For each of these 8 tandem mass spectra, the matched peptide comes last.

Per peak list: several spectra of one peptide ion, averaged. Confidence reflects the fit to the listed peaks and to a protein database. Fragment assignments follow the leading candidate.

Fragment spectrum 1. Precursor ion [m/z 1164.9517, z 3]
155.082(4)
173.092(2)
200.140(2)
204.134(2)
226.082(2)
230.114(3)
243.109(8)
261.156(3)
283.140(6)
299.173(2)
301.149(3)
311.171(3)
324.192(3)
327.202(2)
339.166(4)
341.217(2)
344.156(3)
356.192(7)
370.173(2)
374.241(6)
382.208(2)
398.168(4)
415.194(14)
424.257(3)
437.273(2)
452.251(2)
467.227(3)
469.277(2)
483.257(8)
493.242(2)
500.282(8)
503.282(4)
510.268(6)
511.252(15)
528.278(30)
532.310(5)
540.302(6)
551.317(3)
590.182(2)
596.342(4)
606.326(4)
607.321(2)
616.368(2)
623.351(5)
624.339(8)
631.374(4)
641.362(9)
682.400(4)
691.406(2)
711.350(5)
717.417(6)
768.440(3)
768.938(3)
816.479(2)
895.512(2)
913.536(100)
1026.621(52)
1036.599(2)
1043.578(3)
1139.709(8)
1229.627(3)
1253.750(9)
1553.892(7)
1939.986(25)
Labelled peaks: 204.13 -> y2+ +GK | 261.16 -> y3+ +G | 374.24 -> y4+ +L | 503.28 -> y5+ +E | 616.37 -> y6+ +L | 717.42 -> y7+ +T | 816.48 -> y8+ +V | 913.54 -> y9+ +P | 1026.62 -> y10+ +I | 1139.71 -> y11+ +I | 1253.75 -> y12+ +N | 691.41 -> y13++ +Q | 1553.89 -> y15+ +AT | 200.14 -> b2+ +AK | 682.40 -> y13-H2O++ | 768.44 -> y15-H2O++ | 768.94 -> y15-NH3++ | 500.28 -> b5-NH3+ | 155.08 -> int. AT-H2O | 173.09 -> int. AT | 230.11 -> int. TQ | 243.11 -> int. QN | 283.14 -> int. ATQ-H2O | 301.15 -> int. ATQ | 341.22 -> int. NII | 344.16 -> int. TQN | 356.19 -> int. QNI | 415.19 -> int. ATQN | 469.28 -> int. QNII | 540.30 -> int. PVTLE
First choice: AKVAFTGSTEVGQQIMQYATQNIIPVTLELGGK - very likely, 90%
Mods: none
Calculated monoisotopic mass: 3491.8334 Da
Species: Escherichia coli

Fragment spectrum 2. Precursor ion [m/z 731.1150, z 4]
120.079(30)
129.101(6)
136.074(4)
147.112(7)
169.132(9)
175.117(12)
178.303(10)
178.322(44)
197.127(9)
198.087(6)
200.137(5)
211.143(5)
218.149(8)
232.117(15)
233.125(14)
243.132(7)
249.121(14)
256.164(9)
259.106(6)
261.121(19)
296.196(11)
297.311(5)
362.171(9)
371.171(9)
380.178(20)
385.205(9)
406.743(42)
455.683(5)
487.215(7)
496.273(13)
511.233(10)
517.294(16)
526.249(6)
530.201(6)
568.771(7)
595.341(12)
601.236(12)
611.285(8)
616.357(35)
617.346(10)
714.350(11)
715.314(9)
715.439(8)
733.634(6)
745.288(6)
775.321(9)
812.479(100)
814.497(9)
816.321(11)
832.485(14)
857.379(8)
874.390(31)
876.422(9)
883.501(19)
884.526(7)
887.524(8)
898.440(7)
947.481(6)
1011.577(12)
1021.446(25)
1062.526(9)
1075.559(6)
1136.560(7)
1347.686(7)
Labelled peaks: 147.11 -> y1+ +K | 218.15 -> y2+ +A | 517.29 -> y5+ +AEV | 616.36 -> y6+ +V | 715.44 -> y7+ +V | 812.48 -> y8+ +P | 406.74 -> y8++ | 1011.58 -> y11+ +GAA | 256.16 -> b3+ +AAL | 385.21 -> b4+ +E | 775.32 -> b8+ | 874.39 -> b9+ +V | 1021.45 -> b10+ +F | 129.10 -> y1-H2O+ | 200.14 -> y2-H2O+ | 169.13 -> int. PV-CO | 197.13 -> int. PV | 243.13 -> int. LE | 296.20 -> int. PVV | 496.27 -> int. PVVAE | 595.34 -> int. PVVAEV | 120.08 -> imm F
First choice: AALEGADM[Oxidation]VFIAAGM[Oxidation]GGGTGTGAAPVVAEVAK - very likely, 90%
Mods: oxidation on M8 and oxidation on M15
Calculated monoisotopic mass: 2920.4310 Da
Species: Escherichia coli

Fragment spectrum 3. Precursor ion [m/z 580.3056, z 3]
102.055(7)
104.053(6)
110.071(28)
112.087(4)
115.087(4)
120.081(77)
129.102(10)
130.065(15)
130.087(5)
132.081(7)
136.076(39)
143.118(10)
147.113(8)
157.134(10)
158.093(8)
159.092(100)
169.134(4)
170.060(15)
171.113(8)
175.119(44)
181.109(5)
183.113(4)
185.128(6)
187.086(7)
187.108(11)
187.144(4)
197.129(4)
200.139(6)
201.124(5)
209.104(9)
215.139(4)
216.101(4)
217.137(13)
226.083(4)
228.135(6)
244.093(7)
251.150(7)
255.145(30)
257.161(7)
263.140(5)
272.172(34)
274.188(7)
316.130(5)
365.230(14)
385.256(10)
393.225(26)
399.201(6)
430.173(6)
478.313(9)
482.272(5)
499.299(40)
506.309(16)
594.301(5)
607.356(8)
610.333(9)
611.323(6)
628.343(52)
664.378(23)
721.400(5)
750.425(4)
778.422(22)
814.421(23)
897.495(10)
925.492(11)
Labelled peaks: 175.12 -> y1+ +R | 272.17 -> y2+ +P | 385.26 -> y3+ +I | 499.30 -> y4+ +N | 628.34 -> y5+ +E | 814.42 -> y6+ +W | 185.13 -> b2+ +AI | 393.23 -> b4+ +AH | 506.31 -> b5+ +L | 607.36 -> b6+ +T | 664.38 -> b7+ +G | 721.40 -> b8+ +G | 778.42 -> b9+ +G | 925.49 -> b10+ +F | 158.09 -> y1-NH3+ | 255.15 -> y2-NH3+ | 482.27 -> y4-NH3+ | 610.33 -> y5-H2O+ | 399.20 -> y6-NH3++ | 157.13 -> a2+ | 365.23 -> a4+ | 478.31 -> a5+ | 750.43 -> a9+ | 897.50 -> a10+ | 181.11 -> int. AH-CO | 187.14 -> int. LT-CO | 197.13 -> int. LT-H2O | 200.14 -> int. NI-CO | 209.10 -> int. AH | 215.14 -> int. LT | 216.10 -> int. TGG | 226.08 -> int. EN-H2O | 228.14 -> int. NI | 244.09 -> int. EN | 251.15 -> int. HL | 316.13 -> int. WE | 430.17 -> int. WEN | 102.06 -> imm E | 110.07 -> imm H | 112.09 -> imm R-NH3 | 120.08 -> imm F | 159.09 -> imm W
First choice: AIAHLTGGGFWENIPR - near certain, 99%
Mods: none
Calculated monoisotopic mass: 1737.8951 Da
Species: Escherichia coli

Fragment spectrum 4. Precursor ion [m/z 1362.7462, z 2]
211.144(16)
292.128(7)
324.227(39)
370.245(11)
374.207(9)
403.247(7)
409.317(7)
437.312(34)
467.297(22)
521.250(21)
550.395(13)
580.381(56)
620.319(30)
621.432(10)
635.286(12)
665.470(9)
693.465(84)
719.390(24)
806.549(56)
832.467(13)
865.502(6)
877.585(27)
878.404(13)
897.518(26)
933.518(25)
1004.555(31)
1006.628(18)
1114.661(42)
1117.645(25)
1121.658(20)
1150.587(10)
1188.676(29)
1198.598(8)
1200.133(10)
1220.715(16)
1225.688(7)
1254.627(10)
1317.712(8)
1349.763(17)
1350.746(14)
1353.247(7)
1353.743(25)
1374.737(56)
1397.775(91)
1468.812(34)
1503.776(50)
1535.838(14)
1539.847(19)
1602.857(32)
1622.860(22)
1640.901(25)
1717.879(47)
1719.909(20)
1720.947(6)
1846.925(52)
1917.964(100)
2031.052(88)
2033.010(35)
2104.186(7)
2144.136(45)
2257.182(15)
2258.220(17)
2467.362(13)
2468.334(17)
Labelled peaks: 2468.33 -> y23+ | 467.30 -> b5+ | 580.38 -> b6+ +L | 693.47 -> b7+ +I | 806.55 -> b8+ +I | 877.59 -> b9+ +A | 1006.63 -> b10+ +E | 1121.66 -> b11+ +D | 1220.72 -> b12+ +V | 1349.76 -> b13+ +E | 1535.84 -> b15+ +GE | 2104.19 -> b21+ | 665.47 -> a7+ | 1353.74 -> parent-H2O++ | 324.23 -> int. PLL | 437.31 -> int. PLLI | 550.40 -> int. PLLII | 621.43 -> int. PLLIIA | 1350.75 -> b13+ M+1
First choice: AGKPLLIIAEDVEGEALATLVVN[Deamidated]TMR - very likely, 90%; else AGKPLLIIAEDVEGEALATLVVNTMR[Deamidated] - long shot, 10%
Mods: deamidation on N23
Calculated monoisotopic mass: 2723.4779 Da
Species: Escherichia coli

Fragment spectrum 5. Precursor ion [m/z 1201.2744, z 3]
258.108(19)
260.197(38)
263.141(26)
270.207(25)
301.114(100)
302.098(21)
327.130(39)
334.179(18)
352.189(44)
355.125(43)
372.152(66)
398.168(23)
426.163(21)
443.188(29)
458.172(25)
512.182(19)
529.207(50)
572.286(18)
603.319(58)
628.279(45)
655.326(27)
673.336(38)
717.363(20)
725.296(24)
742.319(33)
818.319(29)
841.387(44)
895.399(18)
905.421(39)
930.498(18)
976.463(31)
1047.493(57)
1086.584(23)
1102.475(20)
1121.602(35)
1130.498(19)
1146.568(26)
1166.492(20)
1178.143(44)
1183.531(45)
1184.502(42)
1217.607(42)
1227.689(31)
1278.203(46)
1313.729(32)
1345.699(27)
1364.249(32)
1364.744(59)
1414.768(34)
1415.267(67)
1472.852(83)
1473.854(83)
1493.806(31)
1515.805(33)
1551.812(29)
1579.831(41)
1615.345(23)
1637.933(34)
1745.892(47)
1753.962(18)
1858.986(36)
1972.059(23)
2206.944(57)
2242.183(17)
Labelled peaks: 260.20 -> y2+ +LK | 603.32 -> y5+ +PMD | 717.36 -> y6+ +N | 905.42 -> y8+ +GM | 976.46 -> y9+ +A | 1047.49 -> y10+ +A | 1146.57 -> y11+ +V | 1217.61 -> y12+ +A | 1345.70 -> y13+ +K | 1515.81 -> y15+ +GL | 1745.89 -> y17+ +TE | 1858.99 -> y18+ +I | 1972.06 -> y19+ +I | 2242.18 -> y22+ +AQA | 1121.60 -> y22++ | 1178.14 -> y23++ +L | 1227.69 -> y24++ +V | 1364.25 -> y27++ +TAT | 1414.77 -> y28++ +T | 1493.81 -> y30++ +GT | 1579.83 -> y32++ +GD | 1615.35 -> y33++ +A | 302.10 -> b3+ +AN[Deamidated]D | 355.13 -> b4-H2O+ | 426.16 -> b5-H2O+ | 258.11 -> int. DAA | 301.11 -> int. AGDG | 458.17 -> int. NPMD | 1364.74 -> y27++ M+1 | 1415.27 -> y28++ M+1
First choice: AN[Deamidated]DAAGDGTTTATVLAQAIITEGLKAVAAGMNPMDLK - near certain, 99%
Mods: deamidation on N2
Calculated monoisotopic mass: 3600.8015 Da
Species: Escherichia coli

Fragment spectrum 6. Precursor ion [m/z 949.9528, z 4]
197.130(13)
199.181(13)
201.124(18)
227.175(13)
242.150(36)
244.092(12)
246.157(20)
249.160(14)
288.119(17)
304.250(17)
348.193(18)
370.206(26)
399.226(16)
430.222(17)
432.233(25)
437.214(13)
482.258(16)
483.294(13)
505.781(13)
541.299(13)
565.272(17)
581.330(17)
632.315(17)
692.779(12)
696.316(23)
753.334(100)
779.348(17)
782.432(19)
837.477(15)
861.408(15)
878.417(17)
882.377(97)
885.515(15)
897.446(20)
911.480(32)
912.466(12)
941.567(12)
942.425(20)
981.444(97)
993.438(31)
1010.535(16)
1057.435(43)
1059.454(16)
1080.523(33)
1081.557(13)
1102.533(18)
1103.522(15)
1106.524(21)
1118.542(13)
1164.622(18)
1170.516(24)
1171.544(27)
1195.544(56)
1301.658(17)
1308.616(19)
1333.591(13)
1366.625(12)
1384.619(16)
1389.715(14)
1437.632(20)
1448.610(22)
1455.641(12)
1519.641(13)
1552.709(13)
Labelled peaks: 437.21 -> y3+ +FDR | 565.27 -> y4+ +Q | 696.32 -> y5+ +M | 753.33 -> y6+ +G | 882.38 -> y7+ +E | 981.44 -> y8+ +V | 1080.52 -> y9+ +V | 1195.54 -> y10+ +D | 1308.62 -> y11+ +L | 1437.63 -> y12+ +E | 1552.71 -> y13+ +D | 897.45 -> y15++ +LQ | 1301.66 -> b25++ | 1171.54 -> b23-H2O++ | 201.12 -> int. TV | 242.15 -> int. LQ | 244.09 -> int. QD | 399.23 -> int. EGVI
First choice: AEAM[Oxidation]DKVGKEGVITVEDGTGLQDELDVVEGMQFDR - very likely, 90%
Mods: oxidation on M4
Calculated monoisotopic mass: 3795.7819 Da
Species: Escherichia coli

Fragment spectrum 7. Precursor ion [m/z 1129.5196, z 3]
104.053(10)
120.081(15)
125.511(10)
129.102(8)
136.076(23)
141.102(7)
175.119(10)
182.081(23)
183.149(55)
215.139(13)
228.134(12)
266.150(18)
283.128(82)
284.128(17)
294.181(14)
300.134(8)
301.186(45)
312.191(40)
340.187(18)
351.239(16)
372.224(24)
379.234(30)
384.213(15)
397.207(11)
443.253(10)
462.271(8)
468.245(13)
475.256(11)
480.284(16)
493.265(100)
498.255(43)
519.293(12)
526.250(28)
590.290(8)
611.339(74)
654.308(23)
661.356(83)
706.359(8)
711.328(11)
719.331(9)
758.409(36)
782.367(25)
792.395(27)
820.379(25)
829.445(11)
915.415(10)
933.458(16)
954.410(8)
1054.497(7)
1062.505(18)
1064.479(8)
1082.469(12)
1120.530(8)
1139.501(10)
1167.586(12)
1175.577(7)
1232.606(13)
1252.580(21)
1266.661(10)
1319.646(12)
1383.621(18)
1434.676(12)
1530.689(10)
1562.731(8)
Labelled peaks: 182.08 -> y1+ +Y | 283.13 -> y2+ +T | 493.27 -> y4+ +PI | 661.36 -> y6+ +PA | 792.40 -> y7+ +M | 284.13 -> b3+ +ADP | 397.21 -> b4+ +L | 526.25 -> b5+ +E | 654.31 -> b6+ +Q | 711.33 -> b7+ +G | 782.37 -> b8+ +A | 954.41 -> b10+ +GD | 1082.47 -> b11+ +Q | 1139.50 -> b12+ +G | 1252.58 -> b13+ +L | 1383.62 -> b14+ +M | 1530.69 -> b15+ +F | 475.26 -> y4-H2O+ | 498.26 -> a5+ | 215.14 -> int. IT | 266.15 -> int. PAP | 294.18 -> int. PIT-H2O | 300.13 -> int. MPA | 312.19 -> int. PIT | 340.19 -> int. PLE | 379.23 -> int. PAPI | 468.25 -> int. PLEQ | 480.28 -> int. PAPIT | 104.05 -> imm M | 120.08 -> imm F | 136.08 -> imm Y
First choice: ADPLEQGAGDQGLMFGYATN[Deamidated]ETDVLMPAPITY - near certain, 99%
Mods: deamidation on N20
Calculated monoisotopic mass: 3385.5370 Da
Species: Escherichia coli

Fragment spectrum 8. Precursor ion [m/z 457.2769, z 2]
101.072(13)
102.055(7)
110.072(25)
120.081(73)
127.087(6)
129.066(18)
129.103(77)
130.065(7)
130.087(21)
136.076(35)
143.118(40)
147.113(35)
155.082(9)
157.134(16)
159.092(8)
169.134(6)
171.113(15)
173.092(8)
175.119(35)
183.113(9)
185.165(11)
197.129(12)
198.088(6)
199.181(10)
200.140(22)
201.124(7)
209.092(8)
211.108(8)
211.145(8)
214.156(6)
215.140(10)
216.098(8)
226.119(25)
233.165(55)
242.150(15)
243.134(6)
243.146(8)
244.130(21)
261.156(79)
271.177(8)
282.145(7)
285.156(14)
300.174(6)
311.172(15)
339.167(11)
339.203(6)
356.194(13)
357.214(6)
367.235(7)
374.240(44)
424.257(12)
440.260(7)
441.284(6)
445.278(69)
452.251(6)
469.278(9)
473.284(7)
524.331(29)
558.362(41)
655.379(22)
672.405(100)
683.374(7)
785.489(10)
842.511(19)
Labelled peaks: 147.11 -> y1+ +K | 261.16 -> y2+ +N | 374.24 -> y3+ +L | 445.28 -> y4+ +A | 558.36 -> y5+ +L | 672.41 -> y6+ +N | 785.49 -> y7+ +I | 842.51 -> y8+ +G | 129.07 -> b2+ +AG | 242.15 -> b3+ +I | 356.19 -> b4+ +N | 469.28 -> b5+ +L | 129.10 -> y1-H2O+ | 130.09 -> y1-NH3+ | 243.15 -> y2-H2O+ | 244.13 -> y2-NH3+ | 357.21 -> y3-NH3+ | 655.38 -> y6-NH3+ | 339.17 -> b4-NH3+ | 452.25 -> b5-NH3+ | 101.07 -> a2+ | 214.16 -> a3+ | 441.28 -> a5+ | 143.12 -> int. GI-CO | 171.11 -> int. GI | 285.16 -> int. GIN
First choice: AGINLALNK - near certain, 99%
Mods: none
Calculated monoisotopic mass: 912.5393 Da

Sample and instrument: Species sampled: Escherichia coli. The fragments were produced by HCD.